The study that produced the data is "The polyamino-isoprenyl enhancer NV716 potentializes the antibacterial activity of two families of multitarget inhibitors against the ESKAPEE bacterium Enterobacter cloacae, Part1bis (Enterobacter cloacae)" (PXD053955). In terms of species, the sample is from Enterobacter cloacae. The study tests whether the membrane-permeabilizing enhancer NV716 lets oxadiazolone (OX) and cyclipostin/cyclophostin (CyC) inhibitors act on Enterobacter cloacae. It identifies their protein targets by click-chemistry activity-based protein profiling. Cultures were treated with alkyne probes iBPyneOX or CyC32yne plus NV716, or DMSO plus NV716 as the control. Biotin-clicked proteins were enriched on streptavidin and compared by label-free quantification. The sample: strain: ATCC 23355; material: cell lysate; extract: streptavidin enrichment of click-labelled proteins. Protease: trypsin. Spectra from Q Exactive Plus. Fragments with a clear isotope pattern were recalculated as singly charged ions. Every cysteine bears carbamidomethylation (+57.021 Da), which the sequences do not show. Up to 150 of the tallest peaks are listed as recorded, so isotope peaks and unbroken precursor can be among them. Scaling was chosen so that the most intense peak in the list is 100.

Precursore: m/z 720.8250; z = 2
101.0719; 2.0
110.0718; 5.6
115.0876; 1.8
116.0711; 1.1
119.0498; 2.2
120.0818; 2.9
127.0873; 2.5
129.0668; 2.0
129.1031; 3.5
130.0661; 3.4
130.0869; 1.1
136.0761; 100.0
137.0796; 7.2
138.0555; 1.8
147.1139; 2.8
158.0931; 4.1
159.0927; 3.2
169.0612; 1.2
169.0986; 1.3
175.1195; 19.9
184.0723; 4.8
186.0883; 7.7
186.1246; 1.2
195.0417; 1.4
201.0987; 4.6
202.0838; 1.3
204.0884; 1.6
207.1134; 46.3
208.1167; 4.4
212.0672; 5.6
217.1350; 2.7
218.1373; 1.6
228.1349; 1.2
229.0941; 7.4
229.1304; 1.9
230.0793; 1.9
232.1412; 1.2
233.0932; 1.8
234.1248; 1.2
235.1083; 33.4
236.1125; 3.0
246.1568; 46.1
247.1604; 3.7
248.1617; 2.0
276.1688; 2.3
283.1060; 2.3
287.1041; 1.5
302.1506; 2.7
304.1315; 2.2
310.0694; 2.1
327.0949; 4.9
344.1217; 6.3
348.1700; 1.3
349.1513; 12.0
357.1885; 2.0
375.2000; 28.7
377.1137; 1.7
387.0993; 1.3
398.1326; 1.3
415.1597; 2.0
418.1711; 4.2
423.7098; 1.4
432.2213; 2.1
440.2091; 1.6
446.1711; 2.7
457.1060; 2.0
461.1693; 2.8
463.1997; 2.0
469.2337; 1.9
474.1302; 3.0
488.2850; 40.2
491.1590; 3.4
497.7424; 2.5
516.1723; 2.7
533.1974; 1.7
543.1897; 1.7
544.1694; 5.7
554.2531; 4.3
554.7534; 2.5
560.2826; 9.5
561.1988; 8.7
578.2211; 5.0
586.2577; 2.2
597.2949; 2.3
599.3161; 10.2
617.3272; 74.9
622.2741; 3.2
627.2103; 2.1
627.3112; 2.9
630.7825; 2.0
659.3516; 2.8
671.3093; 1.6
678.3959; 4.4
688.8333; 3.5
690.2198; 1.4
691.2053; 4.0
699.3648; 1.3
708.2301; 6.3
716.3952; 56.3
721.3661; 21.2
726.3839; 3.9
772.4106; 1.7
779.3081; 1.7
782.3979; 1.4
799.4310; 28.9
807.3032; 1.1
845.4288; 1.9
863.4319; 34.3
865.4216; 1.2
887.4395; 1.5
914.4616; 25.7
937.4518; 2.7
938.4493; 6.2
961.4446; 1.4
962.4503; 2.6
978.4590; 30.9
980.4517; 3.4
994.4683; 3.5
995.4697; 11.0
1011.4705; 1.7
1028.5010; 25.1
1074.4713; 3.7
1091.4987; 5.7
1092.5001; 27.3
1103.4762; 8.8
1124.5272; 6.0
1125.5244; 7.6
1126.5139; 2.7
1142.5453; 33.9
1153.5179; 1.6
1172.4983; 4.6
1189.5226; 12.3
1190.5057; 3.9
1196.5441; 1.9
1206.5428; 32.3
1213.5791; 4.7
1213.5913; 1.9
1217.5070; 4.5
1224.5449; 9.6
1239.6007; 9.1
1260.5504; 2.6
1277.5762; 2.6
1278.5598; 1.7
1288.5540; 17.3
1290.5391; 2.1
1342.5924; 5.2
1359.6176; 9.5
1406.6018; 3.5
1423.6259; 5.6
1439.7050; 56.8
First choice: YANNDM(+15.99)VELEAR
Probability: 99%
PTMs: oxidation on M6; Chemical formula: C59H93N17O23S; Theoretical neutral mass: 1439.6351 Da; Mass error: +0.2 ppm; Share of listed intensity explained: 67%; Backbone bonds with an ion: 11 of 11; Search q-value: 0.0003; Precursor neutral mass: 1439.635 Da; Residues the ladder does not order: none
Peak annotations: 136.0761 -> imm Y | 137.0796 -> imm Y+i | 158.0931 -> y1-NH3 | 175.1195 -> y1 | 186.0883 -> int(AN) | 201.0987 -> int(NN-CO) | 202.0838 -> int(ND-CO) | 207.1134 -> a2 | 208.1167 -> a2+i | 229.0941 -> int(NN) | 229.1304 -> y2-NH3 | 230.0793 -> int(ND) | 235.1083 -> b2 | 236.1125 -> b2+i | 246.1568 -> y2 | 247.1604 -> y2+i | 344.1217 -> int(NND) | 349.1513 -> b3 | 357.1885 -> y3-H2O | 375.2000 -> y3 | 377.1137 -> int(NDM(+15.99)) | 415.1597 -> int(ANND) | 423.7098 -> y7-NH3(2+) | 432.2213 -> y7(2+) | 446.1711 -> b4-NH3 | 463.1997 -> b4 | 488.2850 -> y4 | 491.1590 -> int(NNDM(+15.99)) | 561.1988 -> b5-NH3 | 578.2211 -> b5 | 599.3161 -> y5-H2O | 617.3272 -> y5 | 630.7825 -> y11-NH3(2+) | 699.3648 -> y6-NH3 | 708.2301 -> b6-NH3 | 716.3952 -> y6 | 799.4310 -> y7-CH4SO | 807.3032 -> b7-NH3 | 845.4288 -> y7-H2O | 863.4319 -> y7 | 914.4616 -> y8-CH4SO | 978.4590 -> y8 | 1028.5010 -> y9-CH4SO | 1092.5001 -> y9 | 1142.5453 -> y10-CH4SO | 1189.5226 -> y10-NH3 | 1206.5428 -> y10 | 1213.5791 -> y11-CH4SO | 1260.5504 -> y11-NH3 | 1277.5762 -> y11